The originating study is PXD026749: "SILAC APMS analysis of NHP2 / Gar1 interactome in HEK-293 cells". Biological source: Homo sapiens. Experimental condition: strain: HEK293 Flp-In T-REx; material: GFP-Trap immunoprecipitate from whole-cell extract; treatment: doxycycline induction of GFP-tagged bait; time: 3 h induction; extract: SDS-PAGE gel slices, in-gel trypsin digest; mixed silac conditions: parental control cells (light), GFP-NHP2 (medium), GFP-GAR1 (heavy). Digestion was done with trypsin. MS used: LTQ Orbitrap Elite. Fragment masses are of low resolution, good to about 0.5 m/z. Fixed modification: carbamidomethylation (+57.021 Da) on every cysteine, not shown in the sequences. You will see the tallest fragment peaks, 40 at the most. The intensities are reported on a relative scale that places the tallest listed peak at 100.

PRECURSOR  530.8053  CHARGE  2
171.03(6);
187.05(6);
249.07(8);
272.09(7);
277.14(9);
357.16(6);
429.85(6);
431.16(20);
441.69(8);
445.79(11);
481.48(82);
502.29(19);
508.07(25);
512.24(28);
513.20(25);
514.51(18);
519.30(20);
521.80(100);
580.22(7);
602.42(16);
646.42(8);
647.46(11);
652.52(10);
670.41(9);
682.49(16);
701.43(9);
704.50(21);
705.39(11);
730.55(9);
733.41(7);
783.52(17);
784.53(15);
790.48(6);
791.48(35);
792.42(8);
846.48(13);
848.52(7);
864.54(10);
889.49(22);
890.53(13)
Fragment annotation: y2 (272.09); y5 (647.46); y6 (704.50); y7 (791.48); y8^2 (445.79); b2 (171.03); b4 (357.16); a9 (848.52); precursor-H2O^2 (521.80); y6+i (705.39); y7+i (792.42)
Potential peptides:
* LGVSGYLVSR[Label:13C(6)15N(4)] (high)
Modified residues: a heavy SILAC label on R10
Elemental formula: C41[13C]6H79N9[15N]4O14
Precursor mass error: +0.8 ppm
Bonds covered: 5 of 9
Protein match: 5'-3' exoribonuclease 1 (XRN1, Q8IZH2)
Position in protein: 921-930
Organism: Homo sapiens